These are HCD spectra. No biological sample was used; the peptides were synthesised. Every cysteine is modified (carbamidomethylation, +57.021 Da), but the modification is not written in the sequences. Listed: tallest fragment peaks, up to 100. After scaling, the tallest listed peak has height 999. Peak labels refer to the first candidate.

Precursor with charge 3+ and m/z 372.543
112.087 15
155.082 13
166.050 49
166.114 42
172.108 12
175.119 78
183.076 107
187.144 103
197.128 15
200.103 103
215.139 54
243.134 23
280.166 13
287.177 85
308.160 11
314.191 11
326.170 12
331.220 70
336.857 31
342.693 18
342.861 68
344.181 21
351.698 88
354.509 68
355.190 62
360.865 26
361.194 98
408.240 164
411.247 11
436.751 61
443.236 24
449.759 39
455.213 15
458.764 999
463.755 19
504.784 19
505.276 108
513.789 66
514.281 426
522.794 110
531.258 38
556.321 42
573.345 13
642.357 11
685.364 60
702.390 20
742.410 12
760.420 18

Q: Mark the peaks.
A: 112.087 -> Imm-R-17, 166.114 -> y2^2, 172.108 -> a2, 175.119 -> y1, 183.076 -> b2-17, 187.144 -> int. TL-28, 197.128 -> int. TL-18, 200.103 -> b2, 215.139 -> int. TL, 243.134 -> int. LE, 287.177 -> y4^2, 314.191 -> y2-17, 326.170 -> int. TLE-18, 331.220 -> y2, 342.693 -> y5-18^2, 344.181 -> int. TLE, 351.698 -> y5^2, 408.240 -> y6^2, 443.236 -> y3-17, 449.759 -> y7-18^2, 458.764 -> y7^2, 513.789 -> y8-18^2, 514.281 -> y8-17^2, 522.794 -> y8^2, 556.321 -> y4-17, 573.345 -> y4, 685.364 -> y5-17, 702.390 -> y5

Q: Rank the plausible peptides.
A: AQTLELERR (near certain, 99%)

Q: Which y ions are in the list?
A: y1, y2, y4, y5, y6, y7 and y8.

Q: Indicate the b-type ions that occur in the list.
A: b2.